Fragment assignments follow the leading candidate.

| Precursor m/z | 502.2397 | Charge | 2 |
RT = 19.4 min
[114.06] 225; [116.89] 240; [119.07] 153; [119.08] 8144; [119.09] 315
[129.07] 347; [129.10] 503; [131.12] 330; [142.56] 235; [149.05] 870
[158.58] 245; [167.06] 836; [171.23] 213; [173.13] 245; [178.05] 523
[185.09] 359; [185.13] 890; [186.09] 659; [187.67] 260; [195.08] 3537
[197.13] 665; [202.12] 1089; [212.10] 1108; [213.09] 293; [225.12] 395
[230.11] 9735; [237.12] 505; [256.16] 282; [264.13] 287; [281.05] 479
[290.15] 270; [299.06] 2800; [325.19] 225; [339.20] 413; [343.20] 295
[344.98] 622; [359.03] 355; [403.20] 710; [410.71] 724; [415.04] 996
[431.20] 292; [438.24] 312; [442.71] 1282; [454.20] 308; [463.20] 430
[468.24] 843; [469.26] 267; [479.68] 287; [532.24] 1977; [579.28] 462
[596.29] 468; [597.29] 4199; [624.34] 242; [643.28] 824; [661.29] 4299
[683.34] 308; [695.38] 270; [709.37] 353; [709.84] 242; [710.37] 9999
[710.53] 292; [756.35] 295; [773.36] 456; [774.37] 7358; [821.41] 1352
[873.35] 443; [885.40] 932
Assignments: 185.13 -> y1 +R(+10.01); 256.16 -> y2 +A; 403.20 -> y3 +M(+15.99); 532.24 -> y4 +E; 661.29 -> y5 +E; 774.37 -> y6 +I; 230.11 -> b2 +TQ; 343.20 -> b3 +I; 339.20 -> y3-CH4SO; 468.24 -> y4-CH4SO; 597.29 -> y5-CH4SO; 643.28 -> y5-H2O; 710.37 -> y6-CH4SO; 756.35 -> y6-H2O; 885.40 -> y7-NH3; 442.71 -> y7-H2O²⁺; 212.10 -> b2-H2O; 213.09 -> b2-NH3; 202.12 -> a2
Best hit: TQIEEM(+15.99)AR(+10.01)
Chance of being right: 99%
Mods: oxidation on M6 and a heavy SILAC label on R8 | Elemental formula: C33[13C]6H68N8[15N]4O16S | Explained intensity: 58% | Bond coverage: 6 of 7 | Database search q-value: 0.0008 | Protein match: Centromere protein F (CENPF, P49454) | Residues: 2189-2196 | Species: Homo sapiens | Precursor neutral mass: 1002.465 Da | Order not fixed by the main ion series: T1-Q2

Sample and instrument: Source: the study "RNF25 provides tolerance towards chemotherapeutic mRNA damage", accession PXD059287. The sample analysed here came from Homo sapiens. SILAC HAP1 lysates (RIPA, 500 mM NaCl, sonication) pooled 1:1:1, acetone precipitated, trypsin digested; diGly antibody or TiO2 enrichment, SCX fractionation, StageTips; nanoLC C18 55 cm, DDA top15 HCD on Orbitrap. Recorded for this sample: strain: HAP1; material: cells; dose: 5 µM; time: 4 hours; extract: diGly (ubiquitin remnant) peptide enrichment. The proteins had been digested by trypsin. How were the spectra acquired? On Q Exactive Plus, using HCD.